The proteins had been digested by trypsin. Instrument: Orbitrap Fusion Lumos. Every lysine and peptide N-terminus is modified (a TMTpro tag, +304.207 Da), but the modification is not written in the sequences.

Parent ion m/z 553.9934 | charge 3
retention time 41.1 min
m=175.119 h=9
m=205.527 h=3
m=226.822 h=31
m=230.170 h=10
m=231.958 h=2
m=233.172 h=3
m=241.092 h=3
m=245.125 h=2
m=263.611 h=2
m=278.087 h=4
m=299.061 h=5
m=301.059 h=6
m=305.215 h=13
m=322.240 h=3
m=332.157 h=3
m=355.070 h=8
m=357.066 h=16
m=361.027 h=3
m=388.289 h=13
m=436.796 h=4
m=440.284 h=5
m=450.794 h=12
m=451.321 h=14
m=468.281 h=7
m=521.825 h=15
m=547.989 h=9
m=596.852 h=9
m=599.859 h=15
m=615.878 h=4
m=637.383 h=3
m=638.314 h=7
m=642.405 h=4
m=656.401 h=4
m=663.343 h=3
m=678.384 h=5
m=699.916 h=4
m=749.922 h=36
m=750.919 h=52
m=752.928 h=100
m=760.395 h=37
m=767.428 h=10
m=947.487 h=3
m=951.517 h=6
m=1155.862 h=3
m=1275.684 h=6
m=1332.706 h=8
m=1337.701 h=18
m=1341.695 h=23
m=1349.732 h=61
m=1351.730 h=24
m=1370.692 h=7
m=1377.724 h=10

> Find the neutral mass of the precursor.
From (m/z − 1.00728) × 3 we get 1658.958 Da.

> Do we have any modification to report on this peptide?
Negative.

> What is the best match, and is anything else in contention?
YKPGSGISSR
Match confidence: 0.99
Competing matches: none close

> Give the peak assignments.
175.119	y1
245.125	y2-NH3
305.215	cleaved tag
332.157	y3-NH3
440.284	a1
450.794	b2++
468.281	b1
547.989	parent-H2O+++
596.852	y9++
599.859	b6++
656.401	b7++
663.343	y7
699.916	b8++
760.395	y8

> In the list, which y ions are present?
y1, y7, y8 and y9.

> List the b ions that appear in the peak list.
b1, b2, b6, b7 and b8.

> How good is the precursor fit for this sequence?
The m/z calculates to 553.9940, so the error is -1.0 ppm.

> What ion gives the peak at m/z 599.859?
The m/z 599.859 peak is b6++, meaning the first 6 residues (YKPGSG), charge 2+.